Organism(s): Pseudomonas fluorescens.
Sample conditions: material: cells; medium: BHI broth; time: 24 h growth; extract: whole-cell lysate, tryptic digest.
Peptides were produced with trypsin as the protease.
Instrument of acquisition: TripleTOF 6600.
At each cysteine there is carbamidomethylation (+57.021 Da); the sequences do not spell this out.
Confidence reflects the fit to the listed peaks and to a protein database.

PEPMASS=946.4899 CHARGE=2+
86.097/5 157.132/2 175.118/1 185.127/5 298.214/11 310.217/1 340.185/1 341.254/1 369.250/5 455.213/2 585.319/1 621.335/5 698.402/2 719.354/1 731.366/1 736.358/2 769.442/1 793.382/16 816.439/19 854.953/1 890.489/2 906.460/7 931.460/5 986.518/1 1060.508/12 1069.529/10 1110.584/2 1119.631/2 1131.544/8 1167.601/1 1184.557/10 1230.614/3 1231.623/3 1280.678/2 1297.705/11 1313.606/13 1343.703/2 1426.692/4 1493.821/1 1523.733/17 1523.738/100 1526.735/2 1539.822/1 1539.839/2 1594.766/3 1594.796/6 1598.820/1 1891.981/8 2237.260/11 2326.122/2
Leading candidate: ALLAPLEDYLGDFEVAR
P(correct): 99%
PTMs: none
Elemental formula: C87H134N20O27
Theoretical neutral mass: 1890.9727 Da
Precursor error: -4.0 ppm
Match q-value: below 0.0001
Taxon: Pseudomonas fluorescens
Observed mass: 1890.965 Da
Order taken from the database: A1-L2, F13-A16
Matched peaks:
- 86.097: imm L/I
- 157.132: a2+
- 175.118: y1+
- 185.127: b2+
- 298.214: b3+
- 340.185: internal-PLE
- 341.254: a4+
- 369.250: b4+
- 455.213: internal-PLED
- 621.335: y5+
- 736.358: y6+
- 793.382: y7+
- 906.460: y8+
- 986.518: b9+
- 1069.529: y9+
- 1184.557: y10+
- 1313.606: y11+
- 1426.692: y12+
- 1523.738: y13+
- 1594.766: y14+
- 1891.981: prec+
Likely also present: DLDKLLAQETGLPVIVAEDPLTCVAR, charge 3, m/z 946.17; its peaks: b5+ 585.319, b6+ 698.402, b7+ 769.442, y7+ 816.439, y8+ 931.460, y9+ 1060.508, y10+ 1131.544, y11+ 1230.614, b12+ 1297.705, y12+ 1343.703, b14+ 1493.821, y14+ 1539.822